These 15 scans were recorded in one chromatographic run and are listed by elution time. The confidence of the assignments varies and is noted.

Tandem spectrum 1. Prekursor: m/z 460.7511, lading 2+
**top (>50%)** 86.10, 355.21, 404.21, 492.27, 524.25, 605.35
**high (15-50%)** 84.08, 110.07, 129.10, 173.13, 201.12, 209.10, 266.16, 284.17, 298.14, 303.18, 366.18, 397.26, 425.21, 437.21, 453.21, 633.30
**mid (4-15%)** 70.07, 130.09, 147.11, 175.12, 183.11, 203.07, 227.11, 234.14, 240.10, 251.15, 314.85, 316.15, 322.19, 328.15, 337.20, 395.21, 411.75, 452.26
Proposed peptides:
- LSDLHAHK (99%)
Peak labels:
mz,ion
84.08,immonium K-NH3
86.10,immonium L/I
110.07,immonium H
129.10,y1-H2O
130.09,y1-NH3
147.11,y1
173.13,a2
183.11,b2-H2O
201.12,b2
203.07,internal-SD
209.10,internal-HA
251.15,internal-LH
266.16,y2-H2O
284.17,y2
298.14,b3-H2O
303.18,y5^2
316.15,b3
322.19,internal-LHA
337.20,y3-H2O
355.21,y3
366.18,internal-DLH
395.21,y7-H2O^2
404.21,y7^2
437.21,internal-DLHA
453.21,internal-SDLH
492.27,y4
605.35,y5

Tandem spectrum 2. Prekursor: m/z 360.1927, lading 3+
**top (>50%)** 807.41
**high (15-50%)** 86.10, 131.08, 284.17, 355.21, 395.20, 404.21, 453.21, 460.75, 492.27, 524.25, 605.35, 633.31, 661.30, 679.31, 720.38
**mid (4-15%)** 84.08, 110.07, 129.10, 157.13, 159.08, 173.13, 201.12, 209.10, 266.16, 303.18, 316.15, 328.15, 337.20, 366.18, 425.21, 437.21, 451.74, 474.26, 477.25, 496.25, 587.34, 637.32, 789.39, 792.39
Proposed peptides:
- SALSDLHAHK (99%)
Peak labels:
mz,ion
84.08,immonium K-NH3
86.10,immonium L/I
110.07,immonium H
129.10,y1-H2O
131.08,a2
159.08,b2
173.13,internal-LS-CO
201.12,internal-LS
209.10,internal-HA
266.16,y2-H2O
284.17,y2
303.18,y5^2
316.15,internal-LSD
337.20,y3-H2O
355.21,y3
366.18,internal-DLH
395.20,y7-H2O^2
404.21,y7^2
437.21,internal-DLHA
451.74,y8-H2O^2
453.21,internal-SDLH
460.75,y8^2
474.26,y4-H2O
492.27,y4
605.35,y5
720.38,y6
807.41,y7

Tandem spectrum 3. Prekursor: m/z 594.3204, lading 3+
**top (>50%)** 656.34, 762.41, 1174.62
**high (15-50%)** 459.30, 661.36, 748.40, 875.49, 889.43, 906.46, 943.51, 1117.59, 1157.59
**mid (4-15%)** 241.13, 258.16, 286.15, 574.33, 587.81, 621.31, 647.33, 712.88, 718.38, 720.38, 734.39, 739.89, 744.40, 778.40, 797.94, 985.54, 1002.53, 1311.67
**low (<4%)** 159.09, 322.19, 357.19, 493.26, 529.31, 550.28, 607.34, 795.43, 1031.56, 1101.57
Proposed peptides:
- WVALHGNQITSDKVGR (99%)
Peak labels:
mz,ion
159.09,immonium W
258.16,a2
286.15,b2
322.19,internal-ALH
357.19,b3
459.30,y4
574.33,y5
587.81,y11^2
607.34,b5
647.33,y12-H2O^2
656.34,y12^2
661.36,y6
712.88,y13^2
739.89,y14-NH3^2
744.40,y7-H2O
748.40,y14^2
762.41,y7
778.40,b7
797.94,y15^2
875.49,y8
889.43,b8-NH3
906.46,b8
985.54,y9-H2O
1117.59,y10
1157.59,y11-NH3
1174.62,y11
1311.67,y12

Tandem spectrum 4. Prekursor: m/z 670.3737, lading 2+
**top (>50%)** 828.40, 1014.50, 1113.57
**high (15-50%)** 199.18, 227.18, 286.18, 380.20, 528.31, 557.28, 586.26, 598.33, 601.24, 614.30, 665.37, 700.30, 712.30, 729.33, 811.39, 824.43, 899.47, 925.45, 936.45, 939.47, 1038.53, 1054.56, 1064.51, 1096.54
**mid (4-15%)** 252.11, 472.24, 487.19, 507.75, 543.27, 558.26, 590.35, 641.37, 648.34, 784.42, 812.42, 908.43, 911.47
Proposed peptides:
- LIVDAYHNKPIG (99%)
Peak labels:
mz,ion
199.18,a2
227.18,b2
252.11,internal-HN
286.18,y3
380.20,internal-HNK
487.19,internal-DAYH
507.75,y9^2
528.31,y5
543.27,internal-YHNK
648.34,y6-NH3
665.37,y6
812.42,b7
899.47,y8
1014.50,y9
1054.56,b9
1096.54,y10-NH3
1113.57,y10

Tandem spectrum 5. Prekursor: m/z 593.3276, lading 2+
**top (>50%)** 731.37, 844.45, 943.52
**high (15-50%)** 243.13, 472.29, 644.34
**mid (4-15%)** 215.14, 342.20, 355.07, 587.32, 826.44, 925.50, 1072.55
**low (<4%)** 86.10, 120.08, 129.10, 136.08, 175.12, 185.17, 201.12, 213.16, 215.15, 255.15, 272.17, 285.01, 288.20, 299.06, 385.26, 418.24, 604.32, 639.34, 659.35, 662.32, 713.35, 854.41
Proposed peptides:
- LEVLSGDSLPR (99%)
Peak labels:
mz,ion
86.10,immonium L/I
175.12,y1
185.17,internal-VL-CO
201.12,internal-LS
213.16,internal-VL
215.14,a2
243.13,b2
255.15,y2-NH3
272.17,y2
342.20,b3
385.26,y3
472.29,y4
587.32,y5
644.34,y6
713.35,y7-H2O
731.37,y7
826.44,y8-H2O
844.45,y8
925.50,y9-H2O
943.52,y9

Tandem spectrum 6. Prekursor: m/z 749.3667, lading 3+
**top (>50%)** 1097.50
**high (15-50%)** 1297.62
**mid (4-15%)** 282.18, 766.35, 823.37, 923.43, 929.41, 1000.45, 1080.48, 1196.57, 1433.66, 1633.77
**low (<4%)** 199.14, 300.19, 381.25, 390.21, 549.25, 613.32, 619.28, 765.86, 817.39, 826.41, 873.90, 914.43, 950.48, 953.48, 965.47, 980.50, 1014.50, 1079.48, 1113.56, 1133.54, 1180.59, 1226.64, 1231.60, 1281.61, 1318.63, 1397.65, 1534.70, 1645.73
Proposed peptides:
- VTDSGSSEEKLYSLHPDPIAT (90%)
Peak labels:
mz,ion
613.32,y6
817.39,b15^2
914.43,b17-H2O^2
923.43,b17^2
950.48,y9
1014.50,y19-H2O^2
1113.56,y10
1133.54,b11
1226.64,y11
1633.77,b15

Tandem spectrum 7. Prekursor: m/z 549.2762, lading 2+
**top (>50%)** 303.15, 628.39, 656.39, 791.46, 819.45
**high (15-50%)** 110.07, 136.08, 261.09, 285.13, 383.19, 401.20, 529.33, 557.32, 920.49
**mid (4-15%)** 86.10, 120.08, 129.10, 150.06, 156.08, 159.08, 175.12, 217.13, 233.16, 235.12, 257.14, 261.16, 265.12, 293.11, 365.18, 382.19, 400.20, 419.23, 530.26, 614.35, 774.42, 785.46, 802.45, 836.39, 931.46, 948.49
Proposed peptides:
- RPFGVVYEM (98%)
Peak labels:
mz,ion
120.08,immonium F
136.08,immonium Y
150.06,y1
261.09,y2-H2O
419.23,internal-GVVY
529.33,a5
557.32,b5
628.39,a6
656.39,b6
791.46,a7
819.45,b7
920.49,a8
931.46,b8-NH3
948.49,b8

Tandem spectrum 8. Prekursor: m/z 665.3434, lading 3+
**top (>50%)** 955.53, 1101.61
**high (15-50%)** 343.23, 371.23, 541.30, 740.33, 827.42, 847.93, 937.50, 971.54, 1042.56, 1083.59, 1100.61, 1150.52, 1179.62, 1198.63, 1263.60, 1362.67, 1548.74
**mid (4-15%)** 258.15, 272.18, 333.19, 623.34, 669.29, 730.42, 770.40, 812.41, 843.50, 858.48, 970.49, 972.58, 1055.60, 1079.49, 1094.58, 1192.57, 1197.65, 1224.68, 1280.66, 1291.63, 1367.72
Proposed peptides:
- IWASGAGATHSPPTDLVWK (90%)
Peak labels:
mz,ion
272.18,a2
333.19,y2
623.34,internal-PPTDLV
812.41,y16^2
847.93,y17^2
858.48,y7
955.53,y8
1042.56,y9
1179.62,y10
1280.66,y11

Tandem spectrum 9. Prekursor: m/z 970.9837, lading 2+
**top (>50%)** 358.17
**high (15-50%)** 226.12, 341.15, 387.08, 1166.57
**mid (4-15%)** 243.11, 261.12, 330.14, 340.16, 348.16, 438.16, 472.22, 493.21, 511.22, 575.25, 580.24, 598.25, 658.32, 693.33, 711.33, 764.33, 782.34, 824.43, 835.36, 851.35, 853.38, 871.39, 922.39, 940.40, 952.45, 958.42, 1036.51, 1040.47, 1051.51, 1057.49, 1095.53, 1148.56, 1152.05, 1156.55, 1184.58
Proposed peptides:
- LLSPYSYSTTAVVSNPQN (90%)
Peak labels:
mz,ion
226.12,internal-PQ
243.11,y2-H2O
261.12,y2
330.14,internal-SPY-H2O
340.16,y3-H2O
341.15,y3-NH3
348.16,internal-SPY
358.17,y3
472.22,y4
511.22,internal-PYSY
598.25,internal-PYSYS
658.32,y6
824.43,b7
1095.53,b10-H2O
1166.57,b11-H2O
1184.58,b11

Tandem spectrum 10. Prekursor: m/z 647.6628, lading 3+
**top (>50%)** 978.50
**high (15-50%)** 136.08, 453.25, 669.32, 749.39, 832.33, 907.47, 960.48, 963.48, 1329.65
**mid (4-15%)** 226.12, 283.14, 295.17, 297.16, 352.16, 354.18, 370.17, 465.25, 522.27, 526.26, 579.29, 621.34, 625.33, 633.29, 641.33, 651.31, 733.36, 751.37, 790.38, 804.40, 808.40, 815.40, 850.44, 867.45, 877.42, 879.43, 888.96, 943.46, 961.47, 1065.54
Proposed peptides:
- VAGPQPAQTGAPQGSLGEYL (90%)
Peak labels:
mz,ion
136.08,immonium Y
226.12,internal-PQ
283.14,internal-GPQ
295.17,y2
297.16,internal-QPA
354.18,internal-AGPQ
370.17,internal-PQGS
453.25,b5
526.26,internal-PAQTGA
621.34,b7
749.39,b8
850.44,b9
907.47,b10
960.48,b11-H2O
961.47,b11-NH3
963.48,y9
978.50,b11
1329.65,b15-H2O

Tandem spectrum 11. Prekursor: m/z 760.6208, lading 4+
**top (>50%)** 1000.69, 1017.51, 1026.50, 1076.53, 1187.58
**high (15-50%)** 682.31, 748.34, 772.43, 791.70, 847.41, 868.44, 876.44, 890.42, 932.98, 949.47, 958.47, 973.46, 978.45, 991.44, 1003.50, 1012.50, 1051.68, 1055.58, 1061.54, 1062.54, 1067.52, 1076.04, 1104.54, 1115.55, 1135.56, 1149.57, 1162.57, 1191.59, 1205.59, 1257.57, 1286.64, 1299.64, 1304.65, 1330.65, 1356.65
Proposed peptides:
- AGAMTSQKDTLTVVTADHSHVFTFGGYTP (90%)
Peak labels:
mz,ion
890.42,b9
949.47,b19-NH3^2
973.46,b10-H2O
1017.51,b20-H2O^2
1026.50,b20^2
1067.52,b21-NH3^2
1076.04,b21^2
1076.53,b21^2 iso1
1104.54,b11
1149.57,b22^2
1187.58,b12-H2O
1191.59,b23-NH3^2
1205.59,b12
1286.64,b13-H2O
1304.65,b13
1330.65,b26^2

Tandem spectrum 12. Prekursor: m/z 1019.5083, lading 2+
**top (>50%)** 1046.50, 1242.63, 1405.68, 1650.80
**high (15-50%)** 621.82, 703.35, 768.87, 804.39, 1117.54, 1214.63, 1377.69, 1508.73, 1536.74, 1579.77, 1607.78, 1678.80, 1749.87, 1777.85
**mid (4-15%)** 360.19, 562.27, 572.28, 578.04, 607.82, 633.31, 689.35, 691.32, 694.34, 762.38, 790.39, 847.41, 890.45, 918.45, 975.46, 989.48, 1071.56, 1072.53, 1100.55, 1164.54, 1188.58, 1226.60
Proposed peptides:
- GNYAERVGAGAPVYMAAVLE (99%)
Peak labels:
mz,ion
360.19,internal-PVY
562.27,internal-PVYMA
572.28,b12^2
621.82,b13^2
633.31,internal-PVYMAA
691.32,b6
694.34,b14-H2O^2
703.35,b14^2
768.87,b15^2
790.39,b7
804.39,b16^2
847.41,b8
890.45,a9
918.45,b9
975.46,b10
1046.50,b11
1214.63,a13
1242.63,b13
1377.69,a14
1405.68,b14
1508.73,a15
1536.74,b15
1579.77,a16
1607.78,b16
1650.80,a17
1678.80,b17

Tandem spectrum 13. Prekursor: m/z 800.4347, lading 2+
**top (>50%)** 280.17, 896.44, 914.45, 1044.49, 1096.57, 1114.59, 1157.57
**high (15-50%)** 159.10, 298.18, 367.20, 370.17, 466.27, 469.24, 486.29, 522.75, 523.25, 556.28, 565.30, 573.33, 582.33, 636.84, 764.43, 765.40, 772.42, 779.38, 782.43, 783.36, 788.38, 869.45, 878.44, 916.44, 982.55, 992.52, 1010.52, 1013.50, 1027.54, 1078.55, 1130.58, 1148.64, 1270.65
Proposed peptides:
- SSASPTGNVLLSPLSVA (60%)
Peak labels:
mz,ion
280.17,internal-LSP-H2O
298.18,internal-LSP
370.17,internal-PTGN
469.24,internal-PTGNV
486.29,y5
573.33,y6
582.33,internal-PTGNVL
783.36,b9-H2O
896.44,b10-H2O
914.45,b10
1010.52,b11-NH3
1027.54,b11
1096.57,b12-H2O
1114.59,b12

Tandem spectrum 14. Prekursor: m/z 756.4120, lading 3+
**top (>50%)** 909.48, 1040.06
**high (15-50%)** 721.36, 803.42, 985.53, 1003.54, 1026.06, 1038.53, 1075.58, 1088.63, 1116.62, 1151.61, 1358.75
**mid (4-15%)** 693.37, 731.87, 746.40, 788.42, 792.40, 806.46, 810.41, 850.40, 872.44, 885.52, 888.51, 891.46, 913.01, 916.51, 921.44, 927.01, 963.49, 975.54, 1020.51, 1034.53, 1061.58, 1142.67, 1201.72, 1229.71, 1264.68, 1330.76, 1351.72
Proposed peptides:
- LRMPTFGLSLLEPRPSGPEAV (99%)
Peak labels:
mz,ion
746.40,b6
803.42,b7
806.46,b14^2
888.51,a8
891.46,y9-H2O
909.48,y9
916.51,b8
927.01,b17^2
975.54,b18^2
985.53,b9-H2O
1003.54,b9
1020.51,y10-H2O
1038.53,y10
1040.06,b19^2
1075.58,b20^2
1088.63,a10
1116.62,b10
1151.61,y11
1201.72,a11
1229.71,b11
1264.68,y12
1330.76,a12
1351.72,y13
1358.75,b12

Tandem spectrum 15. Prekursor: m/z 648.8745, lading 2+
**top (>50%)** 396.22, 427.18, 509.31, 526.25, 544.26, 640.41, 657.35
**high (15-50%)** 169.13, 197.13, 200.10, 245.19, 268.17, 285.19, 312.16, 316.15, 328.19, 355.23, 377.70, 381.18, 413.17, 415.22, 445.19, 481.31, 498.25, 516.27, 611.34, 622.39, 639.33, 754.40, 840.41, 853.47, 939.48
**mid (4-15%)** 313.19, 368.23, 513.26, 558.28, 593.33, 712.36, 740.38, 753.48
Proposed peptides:
- ESLDVIPVAQLL (99%)
Peak labels:
mz,ion
169.13,internal-PV-CO
197.13,internal-PV
200.10,internal-AQ
245.19,y2
268.17,internal-PVA
312.16,b3-H2O
313.19,internal-AQL
316.15,internal-SLD
328.19,internal-LDV
355.23,y3-H2O
396.22,internal-PVAQ
415.22,internal-SLDV
427.18,b4-H2O
445.19,b4
509.31,internal-PVAQL
516.27,a5
526.25,b5-H2O
544.26,b5
639.33,b6-H2O
640.41,y6
657.35,b6
753.48,y7
754.40,b7
853.47,b8

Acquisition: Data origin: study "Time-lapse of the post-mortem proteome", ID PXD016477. Organism(s): Mus musculus. Digest: trypsin. Acquisition was done on Q Exactive.